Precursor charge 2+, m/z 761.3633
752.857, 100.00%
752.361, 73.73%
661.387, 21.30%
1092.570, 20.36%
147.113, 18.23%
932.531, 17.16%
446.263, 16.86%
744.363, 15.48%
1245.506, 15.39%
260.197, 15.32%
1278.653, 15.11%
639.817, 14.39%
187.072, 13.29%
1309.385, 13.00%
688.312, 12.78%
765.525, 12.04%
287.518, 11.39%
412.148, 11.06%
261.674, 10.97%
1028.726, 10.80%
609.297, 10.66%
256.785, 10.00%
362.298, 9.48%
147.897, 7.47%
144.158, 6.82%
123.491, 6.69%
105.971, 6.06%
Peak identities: {"parent-NH3++": 752.857, "parent-H2O++": 752.361, "y6+": 661.387, "y10+": 1092.570, "y1+": 147.113, "y9+": 932.531, "y4+": 446.263, "b12-NH3+": 1245.506, "y2+": 260.197, "y12+": 1278.653, "y12++": 639.817, "internal GE": 187.072, "b13++": 688.312, "b4-H2O+": 412.148}
Suggested sequence: QDGEC[+57.0215]GTLSKGELK
Confidence: 99%
Elemental formula: C61H104N18O25S | Calculated mass: 1520.7141 Da | Error: -1.3 ppm | Explained intensity: 74% | Bonds covered: 7 of 13 | Protein: Filaggrin-2 (FLG2, Q5D862) | Organism: Homo sapiens | Neutral mass: 1520.712 Da | Order not shown by the fragments: Q1-D2, G3-E4, G6-L8, S9-K10, G11-E12

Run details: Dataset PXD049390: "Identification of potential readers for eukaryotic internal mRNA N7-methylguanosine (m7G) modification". Organism of origin: Homo sapiens. Recorded for this sample: strain: HepG2; material: cell lysate; extract: biotinylated RNA probe streptavidin pull-down; fraction: gel band 10. Enzyme used for proteolysis: trypsin. The instrument was Orbitrap Fusion Lumos.